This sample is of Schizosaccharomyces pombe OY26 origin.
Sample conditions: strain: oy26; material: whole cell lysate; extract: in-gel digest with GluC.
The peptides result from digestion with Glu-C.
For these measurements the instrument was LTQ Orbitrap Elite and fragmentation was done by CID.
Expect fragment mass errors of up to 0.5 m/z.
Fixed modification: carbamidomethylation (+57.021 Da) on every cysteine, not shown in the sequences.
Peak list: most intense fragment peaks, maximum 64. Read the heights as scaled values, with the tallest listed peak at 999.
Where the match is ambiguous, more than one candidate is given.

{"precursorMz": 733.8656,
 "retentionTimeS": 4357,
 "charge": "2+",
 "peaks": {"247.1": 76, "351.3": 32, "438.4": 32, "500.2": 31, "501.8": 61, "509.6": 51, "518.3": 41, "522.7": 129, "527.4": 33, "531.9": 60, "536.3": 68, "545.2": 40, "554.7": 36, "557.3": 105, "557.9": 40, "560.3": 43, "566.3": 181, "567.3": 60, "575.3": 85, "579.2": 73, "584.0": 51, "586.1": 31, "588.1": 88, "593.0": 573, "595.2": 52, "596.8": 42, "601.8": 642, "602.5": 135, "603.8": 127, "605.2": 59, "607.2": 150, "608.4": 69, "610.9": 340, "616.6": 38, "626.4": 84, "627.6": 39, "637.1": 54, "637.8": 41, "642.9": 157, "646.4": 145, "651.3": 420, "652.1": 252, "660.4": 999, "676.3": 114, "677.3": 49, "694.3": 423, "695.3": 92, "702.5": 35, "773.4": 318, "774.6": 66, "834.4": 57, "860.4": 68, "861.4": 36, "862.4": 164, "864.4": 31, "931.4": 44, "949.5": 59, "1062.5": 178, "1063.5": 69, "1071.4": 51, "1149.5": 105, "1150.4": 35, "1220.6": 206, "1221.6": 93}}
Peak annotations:
247.1	y(2) +VE
518.3	y(5) +LSA
605.2	y(6) +S
676.3	y(7) +A
773.4	y(8) +P
860.4	y(9) +S
607.2	b(6)
694.3	b(7) +S
862.4	b(9) +PA
949.5	b(10) +S
1062.5	b(11) +L
1149.5	b(12) +S
575.3	b(12)²⁺
1220.6	b(13) +A
610.9	b(13)²⁺
660.4	b(14)²⁺ +V
500.2	y(5)-H2O
931.4	b(10)-H2O
579.2	a(6)
834.4	a(9)
608.4	b(6) iso1
695.3	b(7) iso1
774.6	y(8) iso1
861.4	y(9) iso1
1063.5	b(11) iso1
1150.4	b(12) iso1
1221.6	b(13) iso1
ID: HQGGNLSPASLSAVE
How sure: confident
Mass error: +0.4 ppm; Backbone bonds with an ion: 9 of 14; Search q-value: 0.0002; From protein: Probable electron transfer flavoprotein subunit alpha, mitochondrial (SPAC27D7.06, P78790); Protein positions: 36-50; Organism: Schizosaccharomyces pombe; Measured neutral mass: 1465.717 Da